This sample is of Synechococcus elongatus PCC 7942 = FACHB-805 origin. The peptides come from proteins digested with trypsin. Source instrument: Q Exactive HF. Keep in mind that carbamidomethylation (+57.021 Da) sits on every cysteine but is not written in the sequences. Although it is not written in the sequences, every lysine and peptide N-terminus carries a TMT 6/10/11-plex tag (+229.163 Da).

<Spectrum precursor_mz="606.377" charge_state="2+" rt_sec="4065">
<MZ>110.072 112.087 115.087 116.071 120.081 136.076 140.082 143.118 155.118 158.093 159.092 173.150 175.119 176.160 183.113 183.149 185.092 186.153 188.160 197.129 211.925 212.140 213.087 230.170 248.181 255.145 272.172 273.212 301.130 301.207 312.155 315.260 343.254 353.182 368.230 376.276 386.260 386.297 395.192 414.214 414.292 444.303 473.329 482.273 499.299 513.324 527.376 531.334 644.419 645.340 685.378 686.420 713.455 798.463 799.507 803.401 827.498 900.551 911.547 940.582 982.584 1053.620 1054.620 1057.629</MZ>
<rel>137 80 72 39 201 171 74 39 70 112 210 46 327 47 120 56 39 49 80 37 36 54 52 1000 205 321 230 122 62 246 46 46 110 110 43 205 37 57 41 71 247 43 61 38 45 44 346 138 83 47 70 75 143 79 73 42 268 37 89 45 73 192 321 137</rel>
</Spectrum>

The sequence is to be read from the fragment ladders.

The precursor ion (m/z 606.377, charge 2+) has a neutral mass of 1210.739 Da.

Starting from water plus a proton (19.018), the y series reads from the C-terminus:
y1 175.119: +156.101 = R
y2 272.172: +97.053 = P
y4 499.299: +227.127 = possibly A + R, or L/I + N, or Q + V
y5 685.378: +186.079 = W
y6 798.463: +113.085 = L/I
y7 911.547: +113.084 = L/I
Intact peptide (MH+) less the final y ion: 300.20 = A with the terminal +229.16

We read the b series from the N-terminus, starting from a proton (1.007):
b1 301.207: +300.200 = A with the terminal +229.16
b2 414.292: +113.085 = L/I
b3 527.376: +113.084 = L/I
b4 713.455: +186.079 = W
b5 827.498: +114.043 = N
b6 940.582: +113.084 = L/I
Going from the last b ion to the whole peptide (MH+ minus water): 253.15 = possibly P + R

The matched sequence, AILWNLPR, has a theoretical mass of 1210.739 Da. The mass differences alone cannot distinguish L from I.

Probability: 0.99
Annotation:
y1 175.12
y2 272.17
y4 499.30
y5 685.38
y6 798.46
y7 911.55
b1 301.21
b2 414.29
b3 527.38
b4 713.46
b5 827.50
b6 940.58
y1-17 158.09
y2-17 255.15
y3-17 368.23
y4-17 482.27
a1 273.21
a2 386.30
a5 799.51
int LWN 414.21
immonium R-17 112.09
immonium W 159.09
intact tag 230.17